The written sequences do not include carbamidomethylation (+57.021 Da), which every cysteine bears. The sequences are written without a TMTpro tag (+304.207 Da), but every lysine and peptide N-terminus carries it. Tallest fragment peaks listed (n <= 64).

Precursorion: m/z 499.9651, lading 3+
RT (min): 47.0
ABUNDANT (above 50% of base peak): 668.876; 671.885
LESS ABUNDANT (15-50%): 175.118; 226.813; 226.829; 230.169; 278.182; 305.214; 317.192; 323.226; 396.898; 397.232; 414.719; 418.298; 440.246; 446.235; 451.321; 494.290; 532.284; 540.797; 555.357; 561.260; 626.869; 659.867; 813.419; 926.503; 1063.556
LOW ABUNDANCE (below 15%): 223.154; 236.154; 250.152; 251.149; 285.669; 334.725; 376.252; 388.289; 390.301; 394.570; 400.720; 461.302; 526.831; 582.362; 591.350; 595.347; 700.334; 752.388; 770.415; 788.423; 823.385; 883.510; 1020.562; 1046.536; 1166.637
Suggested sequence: IHLLRDEAAR (confident, 99%)
Mods: only the fixed ones
Formula: C59[13C]7H113N19[15N]2O18
Precursor error: -0.9 ppm
Bond coverage: 8 of 9
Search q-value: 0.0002
Organism: Bdellovibrio bacteriovorus
Measured neutral mass: 1496.873 Da
Stretches of unproven order: L4-R5
Fragment ions:
mz,ion
175.12,y1
223.15,int HL-CO
251.15,int HL
278.18,b2^2+
305.21,cleaved tag
317.19,y3
334.73,b3^2+
390.30,a1
418.30,b1
446.24,y4
494.29,prec-NH3^3+
526.83,b6^2+
532.28,y9-NH3^2+
540.80,y9^2+
555.36,b2
561.26,y5
591.35,b7^2+
626.87,b8^2+
700.33,y6-NH3
813.42,y7-NH3
926.50,y8-NH3
1063.56,y9-NH3

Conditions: The sample was taken from Bdellovibrio bacteriovorus HD100. Sample details: strain: HD100 and K-12 MG1655; material: cell pellet; genotype: wild type; medium: Ca/HEPES buffer. Proteolysis was carried out with trypsin. Recorded on Orbitrap Fusion Lumos.